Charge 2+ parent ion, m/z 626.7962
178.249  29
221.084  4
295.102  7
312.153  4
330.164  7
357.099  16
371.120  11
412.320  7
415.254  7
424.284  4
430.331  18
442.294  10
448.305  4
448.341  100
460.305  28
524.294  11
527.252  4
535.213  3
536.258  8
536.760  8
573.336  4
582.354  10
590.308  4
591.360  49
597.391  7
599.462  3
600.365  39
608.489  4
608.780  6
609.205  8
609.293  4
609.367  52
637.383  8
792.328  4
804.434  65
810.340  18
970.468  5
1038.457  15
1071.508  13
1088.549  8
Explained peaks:
* 535.213 = y4
* 810.340 = y6 +FQ
* 1038.457 = y8 +DI
* 330.164 = b3 +LTD
* 970.468 = b8
* 1071.508 = b9 +T
* 536.258 = b9++
* 792.328 = y6-H2O
* 312.153 = b3-H2O
* 527.252 = b9-H2O++
* 536.760 = b9++ iso1
Top candidate: LTDIFQHDTY
Certainty: 0.90
PTMs: none
Molecular formula: C57H81N13O19
Calculated monoisotopic mass: 1251.5772 Da
Cleavages seen: 6 of 9
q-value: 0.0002
Protein: Coiled-coil domain-containing protein 127 (CCDC127, Q96BQ5)
Position in protein: 209-218
Species: Homo sapiens
Precursor neutral mass: 1251.578 Da
Order taken from the database: L1-T2, F5-Q6, H7-D8

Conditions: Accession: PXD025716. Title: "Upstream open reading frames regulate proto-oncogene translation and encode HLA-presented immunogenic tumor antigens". Source organism: Homo sapiens. Conditions of this sample: material: CD34-enriched hematopoietic progenitor cells from mobilized blood; clinical group: benign (no hematological malignancy); extract: HLA class I peptides (W6/32 immunoaffinity); method: nano-LC-MS/MS, Orbitrap Fusion Lumos, CID, positive. Digestion: none; peptides measured without protease treatment. Fragmentation = CID.